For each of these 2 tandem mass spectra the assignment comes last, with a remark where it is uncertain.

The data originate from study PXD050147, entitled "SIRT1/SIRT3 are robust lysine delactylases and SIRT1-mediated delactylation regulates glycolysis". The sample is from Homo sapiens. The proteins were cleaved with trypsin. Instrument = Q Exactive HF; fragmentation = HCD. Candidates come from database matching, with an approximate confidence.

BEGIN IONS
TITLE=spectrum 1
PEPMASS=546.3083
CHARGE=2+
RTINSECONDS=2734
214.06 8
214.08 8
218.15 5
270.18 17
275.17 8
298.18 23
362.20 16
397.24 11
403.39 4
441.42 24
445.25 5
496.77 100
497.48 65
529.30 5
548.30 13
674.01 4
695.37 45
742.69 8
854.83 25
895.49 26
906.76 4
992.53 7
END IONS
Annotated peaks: y2 +AK (218.15), y3 +G (275.17), y4 +S (362.20), y6 +SV (548.30), y7 +F (695.37), y8 +K(+72.02) (895.49), y9 +P (992.53), y9(2+) (496.77), b3 +VPK(+72.02) (397.24), int(PK(+72.02)-CO) (270.18), int(PK(+72.02)) (298.18)
Shortlist:
1. VPK(+72.02)FSVSGAK (75%)

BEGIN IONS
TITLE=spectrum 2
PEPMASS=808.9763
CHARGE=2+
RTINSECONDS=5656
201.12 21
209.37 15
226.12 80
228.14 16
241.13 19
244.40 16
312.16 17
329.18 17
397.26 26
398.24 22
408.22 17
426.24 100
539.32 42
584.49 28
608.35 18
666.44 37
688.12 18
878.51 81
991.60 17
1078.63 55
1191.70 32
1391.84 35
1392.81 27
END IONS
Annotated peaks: y3 +HLK (397.26), y6 +VGL (666.44), y8 +PD (878.51), y9 +I (991.60), y10 +S (1078.63), y11 +I (1191.70), y12 +K(+72.02) (1391.84), b2 +PQ (226.12), b3 +K(+72.02) (426.24), b4 +I (539.32), b3-H2O (408.22), b5-H2O (608.35), a3 (398.24), int(IS) (201.12), int(QK(+72.02)) (329.18)
Shortlist:
1. PQK(+72.02)ISIPDVGLHLK (90%)
Chemical formula: C74H125N19O21